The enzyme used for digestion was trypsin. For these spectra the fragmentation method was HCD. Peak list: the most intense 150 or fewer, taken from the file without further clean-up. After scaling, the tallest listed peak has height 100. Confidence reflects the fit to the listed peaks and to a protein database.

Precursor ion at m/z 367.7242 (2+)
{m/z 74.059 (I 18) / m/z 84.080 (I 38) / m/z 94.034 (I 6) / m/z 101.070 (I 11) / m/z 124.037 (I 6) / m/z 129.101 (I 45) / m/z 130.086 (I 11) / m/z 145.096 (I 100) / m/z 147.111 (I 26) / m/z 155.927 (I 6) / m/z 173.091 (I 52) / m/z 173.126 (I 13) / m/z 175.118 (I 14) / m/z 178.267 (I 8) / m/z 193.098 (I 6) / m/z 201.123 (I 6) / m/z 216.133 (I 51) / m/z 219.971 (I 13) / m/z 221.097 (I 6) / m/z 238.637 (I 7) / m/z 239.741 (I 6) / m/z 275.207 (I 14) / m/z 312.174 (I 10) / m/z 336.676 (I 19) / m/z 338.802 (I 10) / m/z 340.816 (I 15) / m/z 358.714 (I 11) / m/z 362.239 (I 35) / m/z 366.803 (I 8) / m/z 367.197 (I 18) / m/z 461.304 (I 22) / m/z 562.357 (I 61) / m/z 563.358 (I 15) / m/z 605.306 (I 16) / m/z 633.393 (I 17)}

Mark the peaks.
* 74.059 = a1
* 84.080 = immonium K-NH3
* 129.101 = y1-H2O
* 130.086 = y1-NH3
* 145.096 = a2
* 147.111 = y1
* 173.091 = b2
* 201.123 = TV internal
* 216.133 = SK internal
* 275.207 = y2
* 358.714 = parent-H2O++
* 362.239 = y3
* 461.304 = y4
* 562.357 = y5
* 563.358 = y5 iso1
* 633.393 = y6

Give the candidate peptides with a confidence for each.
{"TATVSKK": "high"}

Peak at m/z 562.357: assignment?
m/z 562.357 = y5; the last 5 residues (TVSKK), charge 1+.

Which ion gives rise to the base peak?
At m/z 145.096 the ion is a2, which denotes the first 2 residues (TA), charge 1+, minus CO.

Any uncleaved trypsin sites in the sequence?
1 in total, after K6.

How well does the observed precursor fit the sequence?
Theoretical m/z 367.7240; mass error +0.6 ppm.